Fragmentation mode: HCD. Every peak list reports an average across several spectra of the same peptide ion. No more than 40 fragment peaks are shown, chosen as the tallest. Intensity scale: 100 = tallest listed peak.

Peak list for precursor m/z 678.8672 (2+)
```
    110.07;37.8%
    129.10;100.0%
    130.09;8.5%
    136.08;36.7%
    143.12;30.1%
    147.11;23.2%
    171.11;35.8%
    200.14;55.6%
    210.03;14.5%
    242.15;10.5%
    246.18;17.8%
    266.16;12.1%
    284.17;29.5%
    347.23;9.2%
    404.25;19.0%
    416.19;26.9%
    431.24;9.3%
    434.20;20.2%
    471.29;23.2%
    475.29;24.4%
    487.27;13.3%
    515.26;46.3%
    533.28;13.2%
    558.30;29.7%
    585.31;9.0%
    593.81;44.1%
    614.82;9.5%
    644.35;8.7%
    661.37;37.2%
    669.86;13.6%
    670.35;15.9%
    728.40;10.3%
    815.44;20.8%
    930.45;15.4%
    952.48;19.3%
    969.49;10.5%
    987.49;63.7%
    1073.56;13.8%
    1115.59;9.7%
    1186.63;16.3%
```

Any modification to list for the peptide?
No, none to report.

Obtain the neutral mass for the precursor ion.
The calculation (m/z − 1.00728) × 2 returns 1355.720 Da.

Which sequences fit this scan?
AVAKGDSPVTFHK
ID confidence: very high, 99%

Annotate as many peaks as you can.
129.10 → y1-H2O
987.49 → y9
200.14 → int. AK
515.26 → y4-NH3
593.81 → y11++
110.07 → immonium H
171.11 → b2
143.12 → a2
558.30 → y10++
284.17 → y2
147.11 → y1
815.44 → y7
1186.63 → y11
670.35 → prec-NH3++
1073.56 → b11
669.86 → prec-H2O++
266.16 → y2-H2O
242.15 → b3
1115.59 → y10
431.24 → y3
130.09 → y1-NH3